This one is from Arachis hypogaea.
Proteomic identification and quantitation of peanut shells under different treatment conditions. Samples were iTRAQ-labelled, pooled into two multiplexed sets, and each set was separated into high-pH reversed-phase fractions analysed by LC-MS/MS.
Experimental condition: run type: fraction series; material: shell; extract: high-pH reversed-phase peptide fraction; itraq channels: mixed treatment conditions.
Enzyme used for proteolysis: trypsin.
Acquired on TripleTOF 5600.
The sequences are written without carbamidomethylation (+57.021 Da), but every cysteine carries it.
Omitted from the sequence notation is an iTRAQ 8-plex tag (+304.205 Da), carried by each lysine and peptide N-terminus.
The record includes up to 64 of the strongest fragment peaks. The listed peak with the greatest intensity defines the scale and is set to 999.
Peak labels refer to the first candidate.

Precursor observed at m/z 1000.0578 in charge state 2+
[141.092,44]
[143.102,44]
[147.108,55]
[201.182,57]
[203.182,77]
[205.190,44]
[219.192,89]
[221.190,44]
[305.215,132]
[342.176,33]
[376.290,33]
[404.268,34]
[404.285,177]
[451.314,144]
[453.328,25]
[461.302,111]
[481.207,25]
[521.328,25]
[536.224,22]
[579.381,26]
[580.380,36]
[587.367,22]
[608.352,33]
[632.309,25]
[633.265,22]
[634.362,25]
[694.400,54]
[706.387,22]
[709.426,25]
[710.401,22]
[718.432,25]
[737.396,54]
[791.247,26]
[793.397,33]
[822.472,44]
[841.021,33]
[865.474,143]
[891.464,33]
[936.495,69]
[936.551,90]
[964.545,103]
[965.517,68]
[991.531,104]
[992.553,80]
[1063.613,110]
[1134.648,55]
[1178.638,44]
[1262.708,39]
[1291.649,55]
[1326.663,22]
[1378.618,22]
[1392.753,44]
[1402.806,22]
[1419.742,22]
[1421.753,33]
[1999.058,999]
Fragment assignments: 451.31: y1 +K; 694.40: y3 +NE; 822.47: y4 +Q; 936.50: y5 +N; 1134.65: y7 +VV; 1262.71: y8 +Q; 404.29: b1 +V; 461.30: b2 +G; 865.47: b5 +FEQ; 964.55: b6 +V; 1063.61: b7 +V; 1419.74: b10 +NQN; 376.29: a1; 580.38: a3; 936.55: a6; 991.53: prec-NH3++; 342.18: VNQ internal; 305.22: tag ion
Potential peptides:
#1 VGFEQVVNQNEK (confidence 0.99)
Modifications: only the fixed ones
Molecular formula: C74[13C]14H143N23[15N]2O27
Mass error: +0.7 ppm
Source protein: AB hydrolase-1 domain-containing protein (Ahy_B04g072242, A0A444ZMU5)
Residues: 102-113
Taxon: Arachis hypogaea
Precursor neutral mass: 1998.101 Da
Residues whose order the peaks leave open: F3-E4